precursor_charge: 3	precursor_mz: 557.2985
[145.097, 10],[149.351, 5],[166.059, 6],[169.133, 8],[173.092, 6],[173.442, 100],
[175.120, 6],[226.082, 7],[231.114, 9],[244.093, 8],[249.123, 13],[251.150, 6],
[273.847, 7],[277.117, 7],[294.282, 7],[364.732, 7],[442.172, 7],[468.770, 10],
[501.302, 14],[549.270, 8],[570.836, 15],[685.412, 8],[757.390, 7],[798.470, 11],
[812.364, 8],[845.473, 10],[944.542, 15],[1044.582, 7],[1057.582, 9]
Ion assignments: 501.302 y4 | 845.473 y7 | 944.542 y8 | 570.836 y10²⁺ | 173.092 b2 | 145.097 a2
Suggested sequence: ATNENPVVDTKPEKK (probable)
Chemical formula: C71H120N20O26 | Calculated monoisotopic mass: 1668.8683 Da | Explained intensity: 21% | Bonds covered: 5 of 14 | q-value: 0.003 | Protein's organism: Clostridioides difficile | Observed mass: 1668.874 Da | Order taken from the database: A1-T2, N3-N5, P6-V7, D9-K11, P12-K15

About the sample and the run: Sample species: Clostridioides difficile 630. Sample details: strain: 630; material: cell lysate; extract: RNA-bait pull-down eluate (streptavidin beads). Peptides were produced with trypsin as the protease. Instrument = Orbitrap Fusion; fragmentation = HCD.